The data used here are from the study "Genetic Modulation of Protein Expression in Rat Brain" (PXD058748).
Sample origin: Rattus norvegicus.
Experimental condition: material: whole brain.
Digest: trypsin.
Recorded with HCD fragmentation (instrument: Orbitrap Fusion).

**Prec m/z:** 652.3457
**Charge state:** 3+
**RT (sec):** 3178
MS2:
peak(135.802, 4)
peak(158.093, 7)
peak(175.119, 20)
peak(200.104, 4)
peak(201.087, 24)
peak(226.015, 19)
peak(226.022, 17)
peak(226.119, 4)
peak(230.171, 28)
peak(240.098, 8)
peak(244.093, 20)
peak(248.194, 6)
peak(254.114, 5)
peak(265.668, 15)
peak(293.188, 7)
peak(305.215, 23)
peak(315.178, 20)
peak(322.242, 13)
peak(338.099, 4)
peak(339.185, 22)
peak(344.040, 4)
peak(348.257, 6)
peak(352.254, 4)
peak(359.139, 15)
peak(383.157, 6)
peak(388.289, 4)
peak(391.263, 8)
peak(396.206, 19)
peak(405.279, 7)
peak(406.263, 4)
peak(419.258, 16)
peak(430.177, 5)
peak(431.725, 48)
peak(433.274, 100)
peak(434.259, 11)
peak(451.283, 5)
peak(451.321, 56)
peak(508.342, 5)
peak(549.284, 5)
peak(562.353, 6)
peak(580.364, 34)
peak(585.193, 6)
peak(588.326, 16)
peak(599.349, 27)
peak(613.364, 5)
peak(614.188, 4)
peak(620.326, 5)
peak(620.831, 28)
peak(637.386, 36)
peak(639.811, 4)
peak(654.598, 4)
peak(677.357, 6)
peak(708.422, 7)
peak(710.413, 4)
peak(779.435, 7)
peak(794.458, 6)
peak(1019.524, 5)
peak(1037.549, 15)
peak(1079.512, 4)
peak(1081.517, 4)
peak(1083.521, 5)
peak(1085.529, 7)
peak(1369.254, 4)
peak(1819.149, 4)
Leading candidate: [TMTpro]-QPM[Oxidation]NAADGAAAGEK[TMTpro], 90%
Calculated monoisotopic mass: 1954.0075 Da; Mass error: +4.0 ppm; Bonds covered: 6 of 13; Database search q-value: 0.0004; From protein: Amino acid transporter heavy chain SLC3A2 (Slc3a2, Q794F9); Position in protein: 22-35; Protein's organism: Rattus norvegicus
Annotated peaks: y1+ at 451.321 | y2+ at 580.364 | y3+ at 637.386 | y4+ at 708.422 | b1+ at 433.274 | b3+ at 677.357 | y2-H2O+ at 562.353 | b3-CH4SO+ at 613.364 | a1+ at 405.279 | internal GAA at 200.104 | internal ADG at 244.093 | internal PM[Oxidation]N at 359.139 | internal PM[Oxidation]NA at 430.177 | whole tag at 305.215